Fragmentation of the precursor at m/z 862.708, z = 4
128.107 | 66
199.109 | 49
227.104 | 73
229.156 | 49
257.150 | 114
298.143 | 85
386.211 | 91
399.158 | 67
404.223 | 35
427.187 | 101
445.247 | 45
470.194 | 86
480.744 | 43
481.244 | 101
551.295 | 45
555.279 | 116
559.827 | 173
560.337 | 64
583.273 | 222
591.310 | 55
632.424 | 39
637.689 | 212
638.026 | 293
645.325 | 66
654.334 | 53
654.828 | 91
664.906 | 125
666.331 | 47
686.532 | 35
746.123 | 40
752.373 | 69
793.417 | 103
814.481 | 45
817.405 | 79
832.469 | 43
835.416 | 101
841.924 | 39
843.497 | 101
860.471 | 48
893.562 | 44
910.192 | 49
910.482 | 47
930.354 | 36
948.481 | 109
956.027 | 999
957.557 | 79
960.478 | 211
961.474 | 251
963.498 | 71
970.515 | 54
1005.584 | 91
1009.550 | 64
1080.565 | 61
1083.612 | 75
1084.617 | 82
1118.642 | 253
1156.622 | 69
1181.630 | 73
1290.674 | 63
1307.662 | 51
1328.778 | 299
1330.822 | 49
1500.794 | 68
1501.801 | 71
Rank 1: [Acetyl]-LTFFNSTLNTSGLVPEGDALPIPGAHRPGVVTK
How sure: fairly high, 90%
Close rivals: -
Monoisotopic mass: 3446.8198 Da
Intensity explained: 57%
Measured neutral mass: 3446.803 Da
Order not fixed by the main ion series: L1-T2, N5-S6, T7-N9, T10-L13, P15-G17, D18-L20, P21-I22, P23-G29, V30-K33
Marked peaks: 128.107 [a1] | 199.109 [internal PE-CO] | 227.104 [internal PE] | 229.156 [a2] | 257.150 [b2] | 386.211 [b3-H2O] | 404.223 [b3] | 470.194 [internal PEGDA] | 551.295 [b4] | 559.827 [y11²⁺] | 583.273 [internal PEGDAL] | 637.689 [y19³⁺] | 638.026 [y19³⁺+i] | 664.906 [y13²⁺] | 752.373 [b6] | 814.481 [y16²⁺] | 835.416 [b7-H2O] | 948.481 [b8-H2O] | 956.027 [y19²⁺] | 1005.584 [y20²⁺] | 1080.565 [b9] | 1118.642 [y11] | 1307.662 [b12-H2O] | 1328.778 [y13] | 1501.801 [b29²⁺]

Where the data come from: Taxon: Homo sapiens. Protease: trypsin. Spectra were acquired by HCD fragmentation.